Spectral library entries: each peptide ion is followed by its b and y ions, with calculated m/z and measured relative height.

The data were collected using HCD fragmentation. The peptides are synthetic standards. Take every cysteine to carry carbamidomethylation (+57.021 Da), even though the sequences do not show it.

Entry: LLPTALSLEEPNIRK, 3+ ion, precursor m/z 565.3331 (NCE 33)
147.113 7 y1
227.175 36 b2
265.674 1 y4^2
303.214 7 y2
314.200 48 y5^2
378.722 3 y6^2
416.298 4 y3
443.243 6 y7^2
499.785 6 y8^2
530.341 9 y4
543.301 21 y9^2
599.843 17 y10^2
609.397 1 b6
627.394 100 y5
635.362 37 y11^2
685.886 34 y12^2
734.412 66 y13^2
756.436 33 y6
790.954 1 y14^2
885.479 38 y7
998.563 20 y8
1067.598 3 b10
1085.595 42 y9
1198.679 12 y10
1269.716 10 y11
1370.764 4 y12

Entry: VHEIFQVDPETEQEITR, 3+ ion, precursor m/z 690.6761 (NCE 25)
175.119 3 y1
237.135 4 b2
276.167 7 y2
313.668 1 b5^2
323.680 1 y5^2
366.177 9 b3
377.698 15 b6^2
388.201 1 y6^2
389.251 6 y3
427.232 5 b7^2
438.725 3 y7^2
479.261 14 b4
484.745 6 b8^2
503.246 1 y8^2
518.293 7 y4
533.272 2 b9^2
551.772 100 y9^2
597.793 1 b10^2
609.286 11 y10^2
626.330 15 b5
646.352 12 y5
648.317 2 b11^2
658.820 1 y11^2
712.838 1 b12^2
722.849 1 y12^2
754.388 27 b6
775.394 9 y6
776.868 1 b13^2
796.384 1 y13^2
841.389 1 b14^2
853.457 12 b7
876.442 17 y7
897.931 1 b15^2
917.447 1 y15^2
948.455 1 b16^2
968.484 29 b8
1005.485 4 y8
1065.536 1 b9
1102.537 29 y9
1194.579 2 b10
1217.564 6 y10
1295.627 1 b11
1316.633 1 y11
1424.669 1 b12

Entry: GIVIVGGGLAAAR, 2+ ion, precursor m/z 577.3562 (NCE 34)
171.113 28 b2
175.119 6 y1
246.156 2 y2
270.181 100 b3
317.193 4 y3
383.265 21 b4
386.227 2 y9^2
388.230 5 y4
442.769 1 y10^2
482.334 2 b5
492.303 1 y11^2
501.314 2 y5
539.355 1 b6
558.336 4 y6
596.377 1 b7
615.357 14 y7
653.398 1 b8
672.379 78 y8
766.482 1 b9
771.447 49 y9
884.531 17 y10
983.600 3 y11

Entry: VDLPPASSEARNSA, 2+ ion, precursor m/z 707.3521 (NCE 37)
215.103 17 b2
328.187 5 b3
495.236 36 y10^2
518.268 20 y5
543.762 89 y11^2
647.311 6 y6
734.343 15 y7
821.375 33 y8
892.412 28 y9
989.465 100 y10
1086.517 40 y11

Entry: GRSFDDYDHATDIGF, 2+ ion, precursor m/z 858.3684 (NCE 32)
166.086 2 y1
214.130 2 b2
223.108 3 y2
336.192 2 y3
547.220 34 b9^2
552.266 1 y5
563.257 10 b5
582.739 25 b10^2
633.263 15 b11^2
678.284 15 b6
690.776 100 b12^2
747.318 6 b13^2
760.362 2 y7
775.829 7 b14^2
841.348 3 b7
956.374 36 b8
1093.433 6 b9
1164.470 4 b10
1380.545 2 b12

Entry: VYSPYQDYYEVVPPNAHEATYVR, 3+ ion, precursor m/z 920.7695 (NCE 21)
175.119 1 y1
263.139 24 b2
350.171 21 b3
438.222 1 y7^2
447.224 1 b4
579.289 2 y10^2
609.336 1 y5
610.287 1 b5
627.815 100 y11^2
677.349 10 y12^2
726.883 3 y13^2
738.346 3 b6
791.405 5 y14^2
853.373 2 b7
872.936 7 y15^2
875.437 1 y7
954.468 6 y16^2
1011.965 9 b17^2
1011.981 9 y17^2
1016.436 2 b8
1076.011 6 y18^2
1157.542 10 y19^2
1179.499 1 b9
1206.069 32 y20^2
1249.585 26 y21^2
1254.623 20 y11
1308.542 4 b10
1331.116 1 y22^2
1353.691 1 y12
1407.610 5 b11
1506.679 5 b12

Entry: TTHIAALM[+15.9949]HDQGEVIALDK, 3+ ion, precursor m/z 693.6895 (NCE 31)
147.113 88 y1
262.140 65 y2
340.162 100 b3
375.224 35 y3
446.261 37 y4
453.246 34 b4
559.345 23 y5
595.320 23 b6
612.815 26 y11^2
711.328 49 b13^2
760.862 24 b14^2
813.911 57 y15^2
855.439 16 b8
870.453 42 y16^2
972.536 17 y9
1087.563 21 y10
1224.622 23 y11

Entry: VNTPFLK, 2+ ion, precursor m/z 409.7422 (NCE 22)
147.113 16 y1
214.119 57 b2
252.663 2 y4^2
260.197 7 y2
303.186 2 y5^2
315.166 15 b3
360.208 1 y6^2
407.265 6 y3
504.318 52 y4
559.287 1 b5
605.366 100 y5
672.372 1 b6
719.409 92 y6

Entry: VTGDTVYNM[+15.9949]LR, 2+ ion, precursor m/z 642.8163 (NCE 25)
175.119 9 y1
201.123 69 b2
258.145 2 b3
288.203 8 y2
356.676 1 y5^2
373.172 26 b4
406.210 1 y6^2
435.238 7 y3
456.734 3 y7^2
474.219 24 b5
514.247 1 y8^2
542.758 6 y9^2
549.281 31 y4
573.288 14 b6
593.282 32 y10^2
712.345 100 y5
736.351 3 b7
811.413 30 y6
850.394 1 b8
912.461 24 y7
997.430 1 b9
1027.488 8 y8
1084.509 60 y9
1110.514 1 b10
1185.557 10 y10

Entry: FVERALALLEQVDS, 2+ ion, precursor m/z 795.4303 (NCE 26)
106.050 2 y1
221.077 22 y2
247.144 8 b2
320.145 26 y3
376.187 2 b3
394.227 2 b7^2
448.204 32 y4
450.769 21 b8^2
507.311 41 b9^2
532.288 5 b4
571.832 70 b10^2
577.246 23 y5
603.325 8 b5
635.861 65 b11^2
685.396 40 b12^2
690.330 18 y6
716.409 43 b6
742.909 6 b13^2
787.446 46 b7
803.415 8 y7
874.452 5 y8
900.530 100 b8
987.536 1 y9
1013.614 95 b9
1142.657 57 b10
1214.674 1 y11
1270.715 47 b11
1343.717 3 y12
1369.784 7 b12
1484.811 1 b13

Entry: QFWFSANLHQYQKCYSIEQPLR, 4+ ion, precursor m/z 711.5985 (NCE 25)
175.119 2 y1
257.161 1 y4^2
276.134 4 b2
385.256 3 y3
462.214 1 b3
513.314 2 y4
583.287 1 y9^2
617.305 2 y14^3
642.357 4 y5
647.335 1 y10^2
655.000 1 y15^3
693.014 3 y16^3
711.364 100 y11^2
716.693 4 y17^3
745.704 16 y18^3
755.441 2 y6
792.896 1 y12^2
794.727 16 y19^3
842.473 3 y7
856.753 8 y20^3
856.925 1 y13^2
925.454 4 y14^2
1165.567 1 y9

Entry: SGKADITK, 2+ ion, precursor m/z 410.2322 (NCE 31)
145.061 17 b2
147.113 78 y1
248.160 46 y2
273.156 9 b3
338.205 37 y6^2
344.193 14 b4
361.245 34 y3
366.716 54 y7^2
459.220 56 b5
476.271 20 y4
547.309 100 y5
572.304 35 b6
673.352 15 b7
675.404 19 y6
732.425 12 y7